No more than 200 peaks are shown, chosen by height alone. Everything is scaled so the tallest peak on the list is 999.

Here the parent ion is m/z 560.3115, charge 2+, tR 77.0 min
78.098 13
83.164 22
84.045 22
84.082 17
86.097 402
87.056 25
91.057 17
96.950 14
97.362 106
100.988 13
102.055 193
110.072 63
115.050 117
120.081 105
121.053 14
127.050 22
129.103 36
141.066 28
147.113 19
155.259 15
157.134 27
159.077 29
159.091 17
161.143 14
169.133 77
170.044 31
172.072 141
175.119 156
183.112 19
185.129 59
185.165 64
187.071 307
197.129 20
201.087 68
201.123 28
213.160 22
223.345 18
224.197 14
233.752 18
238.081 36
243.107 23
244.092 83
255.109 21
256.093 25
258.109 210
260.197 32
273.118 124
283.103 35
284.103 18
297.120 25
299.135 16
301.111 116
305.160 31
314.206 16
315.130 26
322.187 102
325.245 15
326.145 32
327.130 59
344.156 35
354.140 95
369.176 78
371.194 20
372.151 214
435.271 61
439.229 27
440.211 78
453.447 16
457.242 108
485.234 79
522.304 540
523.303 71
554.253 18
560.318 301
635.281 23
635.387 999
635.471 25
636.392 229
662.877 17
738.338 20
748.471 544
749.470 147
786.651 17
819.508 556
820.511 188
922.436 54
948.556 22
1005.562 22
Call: GGGEAIISIFR
Match confidence: confident
Close rivals: none in contention
Modifications: none | Molecular formula: C50H82N14O15 | Calculated mass: 1118.6084 Da | Bonds covered: 9 of 10 | Protein's organism: Paracoccus denitrificans | Measured neutral mass: 1118.608 Da | Order taken from the database: none
Ions assigned: 635.387 (y5) | 819.508 (y7) | 748.471 (y6) | 522.304 (y4) | 86.097 (L/I immonium) | 187.071 (int GE) | 636.392 (y5 13C) | 372.151 (b5) | 258.109 (int GEA) | 102.055 (E immonium) | 820.511 (y7 13C) | 175.119 (y1) | 749.470 (y6 13C) | 172.072 (b3) | 273.118 (a4) | 115.050 (b2) | 301.111 (b4) | 457.242 (a6) | 120.081 (F immonium) | 322.187 (y2) | 354.140 (b5-H2O) | 244.092 (int GGE) | 485.234 (b6) | 523.303 (y4 13C) | 201.087 (int EA) | 435.271 (y3) | 185.129 (int AI) | 344.156 (a5) | 283.103 (b4-H2O) | 305.160 (y2-NH3) | 159.077 (int GE-CO) | 201.123 (int IS) | 157.134 (int AI-CO) | 315.130 (int GGEA) | 87.056 (a2) | 948.556 (y8) | 1005.562 (y9) | 84.045 (E-H2O immonium) | 371.194 (int GEAI) | 183.112 (int IS-H2O) | 314.206 (int IIS)

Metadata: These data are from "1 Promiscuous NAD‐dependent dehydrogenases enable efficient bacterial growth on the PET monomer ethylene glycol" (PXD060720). Source species: Paracoccus denitrificans SD1. Digest: trypsin. Acquisition details: instrument Orbitrap Exploris 480, fragmentation HCD.